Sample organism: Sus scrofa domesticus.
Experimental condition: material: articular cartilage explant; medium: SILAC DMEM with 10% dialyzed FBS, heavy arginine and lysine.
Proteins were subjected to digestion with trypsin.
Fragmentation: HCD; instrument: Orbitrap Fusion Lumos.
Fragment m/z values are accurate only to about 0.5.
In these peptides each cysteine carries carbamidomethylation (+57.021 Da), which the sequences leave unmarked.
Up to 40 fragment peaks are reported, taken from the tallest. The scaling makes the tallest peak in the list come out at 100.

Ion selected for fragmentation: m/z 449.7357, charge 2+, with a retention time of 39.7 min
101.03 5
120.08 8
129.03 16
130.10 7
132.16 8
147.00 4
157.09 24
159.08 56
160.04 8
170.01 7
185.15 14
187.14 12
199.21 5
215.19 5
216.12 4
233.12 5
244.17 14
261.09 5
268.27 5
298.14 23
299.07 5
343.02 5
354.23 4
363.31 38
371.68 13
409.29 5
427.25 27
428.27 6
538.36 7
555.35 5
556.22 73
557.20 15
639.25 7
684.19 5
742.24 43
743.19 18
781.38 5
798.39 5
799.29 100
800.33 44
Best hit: VGWEELR(+10) (99%)
Elemental formula: C34[13C]6H61N7[15N]4O12; Precursor mass error: -1.7 ppm; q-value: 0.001; Observed mass: 897.457 Da
Peak assignments:
- 799.29: y6
- 556.22: y4
- 159.08: imm W
- 800.33: y6 isotope
- 742.24: y5
- 427.25: y3
- 157.09: b2
- 298.14: y2
- 743.19: y5 isotope
- 129.03: a2
- 557.20: y4 isotope
- 185.15: y1
- 371.68: y5^2
- 538.36: y4-H2O
- 428.27: y3 isotope
- 409.29: y3-H2O
- 343.02: b3
- 781.38: y6-H2O